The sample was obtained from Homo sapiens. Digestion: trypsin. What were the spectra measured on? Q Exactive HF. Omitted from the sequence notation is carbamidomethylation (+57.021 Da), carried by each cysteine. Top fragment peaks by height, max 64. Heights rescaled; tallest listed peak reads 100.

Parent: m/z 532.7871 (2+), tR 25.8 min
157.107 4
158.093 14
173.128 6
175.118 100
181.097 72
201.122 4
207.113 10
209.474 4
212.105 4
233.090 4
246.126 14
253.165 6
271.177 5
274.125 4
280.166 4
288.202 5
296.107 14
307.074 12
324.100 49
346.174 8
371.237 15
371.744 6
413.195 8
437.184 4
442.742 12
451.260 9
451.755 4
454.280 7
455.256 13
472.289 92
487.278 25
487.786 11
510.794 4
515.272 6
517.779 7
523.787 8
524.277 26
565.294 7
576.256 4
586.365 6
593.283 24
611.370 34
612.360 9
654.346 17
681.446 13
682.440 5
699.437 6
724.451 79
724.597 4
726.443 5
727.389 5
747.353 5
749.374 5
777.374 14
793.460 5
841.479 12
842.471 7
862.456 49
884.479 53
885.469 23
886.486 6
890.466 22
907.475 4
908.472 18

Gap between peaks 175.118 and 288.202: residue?
The residue mass of leucine or isoleucine (L/I) is 113.084, which matches the gap of 113.084.

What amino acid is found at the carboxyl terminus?
It is arginine (R).

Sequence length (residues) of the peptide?
8 amino acid residues.

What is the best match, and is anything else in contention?
  YCLRPSLR, secure

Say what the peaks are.
mz,ion
157.11,y1-H2O
158.09,y1-NH3
173.13,int SL-CO
175.12,y1
201.12,int SL
271.18,y2-NH3
288.20,y2
296.11,a2
324.10,b2
371.24,y6++
437.18,b3
442.74,y7-NH3++
451.26,y7++
454.28,y4-H2O
455.26,y4-NH3
472.29,y4
523.79,parent-H2O++
524.28,parent-NH3++
576.26,b4-NH3
593.28,b4
611.37,y5-NH3
724.45,y6-NH3
749.37,a6
777.37,b6
862.46,a7
884.48,y7-NH3
890.47,b7

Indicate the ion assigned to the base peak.
m/z: 175.118 | Ion: y1 | Description: the last residue (R), charge 1+